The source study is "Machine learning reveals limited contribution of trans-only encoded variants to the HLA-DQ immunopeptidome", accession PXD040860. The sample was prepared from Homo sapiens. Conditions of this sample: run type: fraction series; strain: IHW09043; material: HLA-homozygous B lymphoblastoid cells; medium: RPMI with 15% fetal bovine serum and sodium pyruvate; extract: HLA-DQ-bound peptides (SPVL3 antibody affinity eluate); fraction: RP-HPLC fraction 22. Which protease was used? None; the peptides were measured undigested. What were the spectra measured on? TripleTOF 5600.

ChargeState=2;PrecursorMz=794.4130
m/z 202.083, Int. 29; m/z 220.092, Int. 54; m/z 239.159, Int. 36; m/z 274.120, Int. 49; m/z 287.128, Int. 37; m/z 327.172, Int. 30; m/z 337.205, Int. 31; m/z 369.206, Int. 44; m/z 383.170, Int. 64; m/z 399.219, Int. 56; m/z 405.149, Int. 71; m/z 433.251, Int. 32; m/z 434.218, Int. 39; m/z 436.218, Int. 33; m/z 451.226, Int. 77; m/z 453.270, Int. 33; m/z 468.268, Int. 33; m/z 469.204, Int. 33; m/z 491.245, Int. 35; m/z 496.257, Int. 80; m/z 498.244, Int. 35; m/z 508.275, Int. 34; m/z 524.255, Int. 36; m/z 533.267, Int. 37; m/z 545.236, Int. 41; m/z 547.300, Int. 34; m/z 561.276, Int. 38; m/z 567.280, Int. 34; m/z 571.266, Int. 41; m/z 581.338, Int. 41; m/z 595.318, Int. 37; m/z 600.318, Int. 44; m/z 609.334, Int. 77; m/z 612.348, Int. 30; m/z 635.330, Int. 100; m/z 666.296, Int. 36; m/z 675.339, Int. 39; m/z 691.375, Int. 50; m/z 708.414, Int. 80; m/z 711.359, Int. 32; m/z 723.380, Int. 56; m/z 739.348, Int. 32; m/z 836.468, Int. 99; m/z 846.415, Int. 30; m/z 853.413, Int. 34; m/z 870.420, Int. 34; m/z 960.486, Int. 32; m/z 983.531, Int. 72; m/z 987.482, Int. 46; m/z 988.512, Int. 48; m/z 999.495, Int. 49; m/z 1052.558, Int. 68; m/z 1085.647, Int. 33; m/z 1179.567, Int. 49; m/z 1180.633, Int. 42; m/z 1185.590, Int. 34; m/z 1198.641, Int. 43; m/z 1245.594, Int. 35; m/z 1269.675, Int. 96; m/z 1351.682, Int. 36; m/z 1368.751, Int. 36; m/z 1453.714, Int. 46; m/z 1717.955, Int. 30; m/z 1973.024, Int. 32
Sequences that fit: {"LPNGNLVQFSQAVSN": "near certain, 98%"}
Theoretical neutral mass: 1586.8053 Da
Mass error: +3.9 ppm
Cleavages seen: 8 of 14
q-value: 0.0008
Protein: Sodium-dependent phosphate transporter 1 (SLC20A1, Q8WUM9)
Residues: 354-368
Protein's organism: Homo sapiens
Measured neutral mass: 1586.811 Da
Peak identities: {"y2-H2O": 202.08, "y2": 220.09, "int. PNGN": 383.17, "b5": 496.26, "b6": 609.33, "b7-NH3": 691.38, "b7": 708.41, "b8": 836.47, "b9": 983.53, "b10-H2O": 1052.56, "b11-H2O": 1180.63, "b11": 1198.64, "b12": 1269.68, "b13-NH3": 1351.68, "b13": 1368.75}